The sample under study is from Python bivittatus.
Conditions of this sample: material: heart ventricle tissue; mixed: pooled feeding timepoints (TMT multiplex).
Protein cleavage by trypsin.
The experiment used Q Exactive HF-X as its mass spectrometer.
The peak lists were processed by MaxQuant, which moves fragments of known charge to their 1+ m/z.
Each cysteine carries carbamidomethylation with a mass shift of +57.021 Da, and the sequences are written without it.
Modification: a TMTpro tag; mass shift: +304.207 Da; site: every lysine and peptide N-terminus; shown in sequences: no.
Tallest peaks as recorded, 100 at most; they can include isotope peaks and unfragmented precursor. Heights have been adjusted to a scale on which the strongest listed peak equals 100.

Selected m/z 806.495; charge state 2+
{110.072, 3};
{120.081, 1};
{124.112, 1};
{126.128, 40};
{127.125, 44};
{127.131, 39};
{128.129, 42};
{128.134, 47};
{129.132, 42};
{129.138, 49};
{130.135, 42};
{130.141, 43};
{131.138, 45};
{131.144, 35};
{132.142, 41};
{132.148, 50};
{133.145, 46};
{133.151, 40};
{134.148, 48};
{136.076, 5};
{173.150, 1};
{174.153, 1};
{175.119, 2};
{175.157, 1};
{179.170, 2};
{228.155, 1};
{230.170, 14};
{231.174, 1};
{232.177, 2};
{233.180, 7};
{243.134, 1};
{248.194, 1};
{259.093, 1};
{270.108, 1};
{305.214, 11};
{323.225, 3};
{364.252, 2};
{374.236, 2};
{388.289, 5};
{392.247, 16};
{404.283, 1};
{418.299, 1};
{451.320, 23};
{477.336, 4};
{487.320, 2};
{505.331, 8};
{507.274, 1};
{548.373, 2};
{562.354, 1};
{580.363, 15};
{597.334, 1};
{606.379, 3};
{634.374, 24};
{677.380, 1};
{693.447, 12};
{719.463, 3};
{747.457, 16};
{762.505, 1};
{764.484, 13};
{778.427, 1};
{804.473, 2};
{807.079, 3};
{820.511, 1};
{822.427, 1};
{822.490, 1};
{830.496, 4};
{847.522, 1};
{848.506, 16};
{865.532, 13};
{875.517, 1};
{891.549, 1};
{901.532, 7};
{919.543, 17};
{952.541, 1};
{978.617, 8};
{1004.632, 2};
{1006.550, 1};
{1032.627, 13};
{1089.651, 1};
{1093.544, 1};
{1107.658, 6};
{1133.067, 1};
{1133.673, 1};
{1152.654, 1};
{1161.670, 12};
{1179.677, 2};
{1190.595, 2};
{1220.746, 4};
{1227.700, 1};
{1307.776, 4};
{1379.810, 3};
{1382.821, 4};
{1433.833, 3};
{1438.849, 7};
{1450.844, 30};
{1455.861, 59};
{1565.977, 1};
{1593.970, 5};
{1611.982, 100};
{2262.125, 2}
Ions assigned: tag reporter 126.128; tag reporter 127.125; tag reporter 127.131; tag reporter 128.129; tag reporter 128.134; tag reporter 129.132; tag reporter 129.138; tag reporter 130.135; tag reporter 130.141; tag reporter 131.138; tag reporter 131.144; tag reporter 132.142; tag reporter 132.148; tag reporter 133.145; tag reporter 133.151; tag reporter 134.148; internal-IE 243.134; tag ion 305.214; a1 364.252; y4-NH3²⁺ 374.236; b1 392.247; y1 451.320; a2 477.336; b2-H2O 487.320; b2 505.331; y2-H2O 562.354; y2 580.363; a3 606.379; b3 634.374; y3 693.447; a4 719.463; b4 747.457; y4 764.484; a5 820.511; b5-H2O 830.496; y5-H2O 847.522; b5 848.506; y5 865.532; a6 891.549; b6-H2O 901.532; b6 919.543; y6 978.617; a7 1004.632; b7 1032.627; y7-H2O 1089.651; y7 1107.658; a8 1133.673; b8 1161.670; y8 1220.746; precursor 1611.982
Peptide call: SIELTALEK, probability 99%
Share of listed intensity explained: 84%; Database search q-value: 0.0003; From protein: Acylamino-acid-releasing enzyme (APEH, A0A9F2NGE1); Position in protein: 130-138; Species: Python bivittatus